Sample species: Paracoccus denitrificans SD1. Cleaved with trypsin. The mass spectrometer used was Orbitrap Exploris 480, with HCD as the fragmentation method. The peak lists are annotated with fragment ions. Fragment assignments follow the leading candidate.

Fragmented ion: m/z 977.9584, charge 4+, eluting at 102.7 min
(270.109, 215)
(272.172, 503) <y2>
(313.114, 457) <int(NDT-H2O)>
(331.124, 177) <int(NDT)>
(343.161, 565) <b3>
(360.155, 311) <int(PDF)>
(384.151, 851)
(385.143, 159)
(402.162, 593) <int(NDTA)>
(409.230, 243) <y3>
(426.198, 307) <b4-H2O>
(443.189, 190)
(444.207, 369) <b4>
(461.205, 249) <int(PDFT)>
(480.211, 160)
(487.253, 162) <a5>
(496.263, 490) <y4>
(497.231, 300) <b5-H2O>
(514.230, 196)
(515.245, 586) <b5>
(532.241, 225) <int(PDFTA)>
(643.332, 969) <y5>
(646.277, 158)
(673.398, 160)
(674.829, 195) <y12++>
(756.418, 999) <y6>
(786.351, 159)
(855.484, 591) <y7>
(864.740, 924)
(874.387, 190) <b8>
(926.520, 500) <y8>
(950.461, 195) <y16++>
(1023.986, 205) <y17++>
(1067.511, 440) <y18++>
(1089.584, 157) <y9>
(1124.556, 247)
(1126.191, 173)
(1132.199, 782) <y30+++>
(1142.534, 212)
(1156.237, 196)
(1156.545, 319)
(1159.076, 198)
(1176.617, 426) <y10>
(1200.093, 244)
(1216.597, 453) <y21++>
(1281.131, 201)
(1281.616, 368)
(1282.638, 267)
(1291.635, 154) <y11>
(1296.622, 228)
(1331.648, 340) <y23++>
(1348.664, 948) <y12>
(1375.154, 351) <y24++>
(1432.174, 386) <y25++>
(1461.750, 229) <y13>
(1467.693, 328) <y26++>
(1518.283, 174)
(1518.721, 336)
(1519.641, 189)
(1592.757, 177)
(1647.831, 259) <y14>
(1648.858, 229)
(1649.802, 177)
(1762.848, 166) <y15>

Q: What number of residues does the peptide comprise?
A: Number of residues: 35.

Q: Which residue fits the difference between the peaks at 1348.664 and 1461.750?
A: The residue mass of leucine or isoleucine (L/I) is 113.084, which matches the gap of 113.086.

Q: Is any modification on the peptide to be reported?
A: No, none to report.

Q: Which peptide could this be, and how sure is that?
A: INDTAPDFTANSTEGQISFHDWIGDSYAVLFSHPR, probability 99%

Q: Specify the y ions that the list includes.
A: y2, y3, y4, y5, y6, y7, y8, y9, y10, y11, y12, y13, y14, y15, y16, y17, y18, y21, y23, y24, y25, y26 and y30.

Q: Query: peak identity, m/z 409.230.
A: You are looking at y3 at m/z 409.230, which corresponds to the last 3 residues (HPR), charge 1+.

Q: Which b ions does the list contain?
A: b3, b4, b5 and b8.

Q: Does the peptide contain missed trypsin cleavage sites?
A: None.